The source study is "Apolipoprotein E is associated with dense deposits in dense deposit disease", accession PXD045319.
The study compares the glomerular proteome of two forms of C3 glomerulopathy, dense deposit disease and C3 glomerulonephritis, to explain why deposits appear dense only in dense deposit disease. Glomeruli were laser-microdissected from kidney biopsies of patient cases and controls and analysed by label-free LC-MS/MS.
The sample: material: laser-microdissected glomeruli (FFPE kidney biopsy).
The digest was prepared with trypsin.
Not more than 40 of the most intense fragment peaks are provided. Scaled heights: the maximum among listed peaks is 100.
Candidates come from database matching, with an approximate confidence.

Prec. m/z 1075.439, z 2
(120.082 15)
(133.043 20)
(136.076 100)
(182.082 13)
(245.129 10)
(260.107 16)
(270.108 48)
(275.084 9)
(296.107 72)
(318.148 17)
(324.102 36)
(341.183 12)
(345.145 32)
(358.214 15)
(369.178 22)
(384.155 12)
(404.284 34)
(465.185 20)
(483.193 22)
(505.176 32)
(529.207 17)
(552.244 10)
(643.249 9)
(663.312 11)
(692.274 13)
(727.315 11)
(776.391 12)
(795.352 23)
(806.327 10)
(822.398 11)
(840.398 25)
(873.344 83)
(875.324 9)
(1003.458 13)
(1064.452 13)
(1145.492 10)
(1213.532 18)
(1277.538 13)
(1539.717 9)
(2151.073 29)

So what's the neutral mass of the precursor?
In daltons, 2148.863, from (m/z − 1.00728) × 2.

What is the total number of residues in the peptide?
Peptide length = 17 residues.

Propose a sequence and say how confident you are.
FSTM(ox)PFLYC(cam)NPGDVC(cam)YY - almost certain

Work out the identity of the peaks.
- 182.082: y1
- 345.145: y2
- 505.176: y3
- 873.344: y7
- 483.193: b4
- 727.315: b6
- 840.398: b7
- 1003.458: b8
- 1277.538: b10
- 318.148: b3-H2O
- 465.185: b4-H2O
- 663.312: b6-CH4SO
- 822.398: b7-H2O
- 1145.492: b9-H2O
- 1213.532: b10-CH4SO
- 245.129: internal-PF
- 260.107: internal-VC(cam)
- 270.108: internal-PGD
- 275.084: internal-C(cam)N
- 296.107: internal-YC(cam)-CO
- 324.102: internal-YC(cam)
- 358.214: internal-PFL
- 369.178: internal-PGDV
- 384.155: internal-NPGD
- 529.207: internal-PGDVC(cam)
- 692.274: internal-PGDVC(cam)Y
- 795.352: internal-PFLYC(cam)N
- 120.082: imm F
- 133.043: imm C(cam)
- 136.076: imm Y

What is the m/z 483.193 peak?
The ion b4 gives the peak at m/z 483.193; it corresponds to the first 4 residues (FSTM), charge 1+.

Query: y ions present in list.
y1, y2, y3 and y7.

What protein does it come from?
Collagen alpha-2(IV) chain (COL4A2, P08572), residues 1541 to 1557.